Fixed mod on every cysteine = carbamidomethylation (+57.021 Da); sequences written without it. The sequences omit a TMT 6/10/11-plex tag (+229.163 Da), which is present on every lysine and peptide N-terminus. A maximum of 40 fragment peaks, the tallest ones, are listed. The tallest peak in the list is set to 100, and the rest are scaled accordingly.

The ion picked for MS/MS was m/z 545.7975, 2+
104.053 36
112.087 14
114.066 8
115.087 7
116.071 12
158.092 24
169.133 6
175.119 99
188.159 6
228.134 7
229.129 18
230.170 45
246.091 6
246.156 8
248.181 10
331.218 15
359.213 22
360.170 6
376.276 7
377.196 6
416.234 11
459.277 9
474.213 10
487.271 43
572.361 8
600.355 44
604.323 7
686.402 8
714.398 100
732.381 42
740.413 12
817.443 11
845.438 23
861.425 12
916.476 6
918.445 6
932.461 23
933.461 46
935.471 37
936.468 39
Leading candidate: EGALNMAR
How sure: high, 99%
Mods: only the fixed ones; Elemental formula: C42[13C]4H80N13[15N]O14S; Calculated monoisotopic mass: 1089.5804 Da; Explained intensity: 73%; Bond coverage: 7 of 7; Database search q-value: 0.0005; From protein: MYG1 exonuclease (Myg1, Q9JK81); Location: 355-362
Marked peaks: 104.053 imm. M, 112.087 imm. R-NH3, 158.092 y1-NH3, 175.119 y1, 228.134 int(LN), 229.129 y2-NH3, 230.170 cleaved tag, 246.091 int(NM), 246.156 y2, 331.218 a1, 359.213 b1, 360.170 y3-NH3, 377.196 y3, 416.234 b2, 459.277 a3, 474.213 y4-NH3, 487.271 b3, 572.361 a4, 600.355 b4, 604.323 y5, 686.402 a5, 714.398 b5, 732.381 y7, 817.443 a6, 845.438 b6, 916.476 b7

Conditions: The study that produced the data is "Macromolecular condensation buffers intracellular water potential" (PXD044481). Organism(s): Mus musculus. Sample conditions: material: primary lung fibroblasts; tmt channels: control, hypoosmotic, hyperosmotic, low temperature, high temperature (duplicates) mixed in one run. Enzymatic digestion was performed using trypsin. Fragmentation was carried out by HCD, with Q Exactive as the instrument.